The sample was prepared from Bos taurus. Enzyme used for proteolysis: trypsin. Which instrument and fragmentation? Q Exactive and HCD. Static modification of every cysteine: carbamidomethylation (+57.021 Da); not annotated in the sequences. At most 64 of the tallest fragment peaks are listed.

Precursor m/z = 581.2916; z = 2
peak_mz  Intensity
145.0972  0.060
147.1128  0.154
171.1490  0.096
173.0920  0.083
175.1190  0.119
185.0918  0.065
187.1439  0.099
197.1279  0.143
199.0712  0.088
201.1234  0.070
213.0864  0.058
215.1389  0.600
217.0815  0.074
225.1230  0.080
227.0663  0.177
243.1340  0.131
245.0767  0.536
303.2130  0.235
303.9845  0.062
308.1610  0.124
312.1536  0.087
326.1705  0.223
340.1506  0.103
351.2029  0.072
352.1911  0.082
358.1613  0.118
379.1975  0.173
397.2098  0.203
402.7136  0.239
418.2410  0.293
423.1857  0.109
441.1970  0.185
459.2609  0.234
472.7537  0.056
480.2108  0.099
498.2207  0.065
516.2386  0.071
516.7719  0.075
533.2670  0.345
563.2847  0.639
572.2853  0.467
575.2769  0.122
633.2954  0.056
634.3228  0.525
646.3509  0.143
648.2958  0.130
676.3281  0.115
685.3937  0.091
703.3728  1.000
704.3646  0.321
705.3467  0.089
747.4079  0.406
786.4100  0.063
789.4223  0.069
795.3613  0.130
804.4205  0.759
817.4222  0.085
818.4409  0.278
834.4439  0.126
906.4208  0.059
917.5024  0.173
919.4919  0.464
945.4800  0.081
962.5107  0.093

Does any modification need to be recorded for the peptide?
No modification to report.

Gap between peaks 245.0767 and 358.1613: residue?
The distance between the peaks is 113.0846, which fits the residue mass of leucine or isoleucine (L/I), 113.0841.

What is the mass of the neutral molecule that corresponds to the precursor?
The expression (m/z − 1.00728) × 2 evaluates to 1160.569 Da.

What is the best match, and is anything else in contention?
- EDLTGIDDRK | confident, 99%

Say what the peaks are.
y1	147.1128
internal LT-CO	187.1439
internal LT-H2O	197.1279
internal LT	215.1389
a2	217.0815
b2-H2O	227.0663
b2	245.0767
y2	303.2130
b3-H2O	340.1506
y6++	352.1911
b3	358.1613
y7++	402.7136
y3	418.2410
b4-H2O	441.1970
y8++	459.2609
b5-H2O	498.2207
y9++	516.7719
y4	533.2670
precursor-H2O++	572.2853
y5	646.3509
y6	703.3728
y7-H2O	786.4100
y7	804.4205
y8	917.5024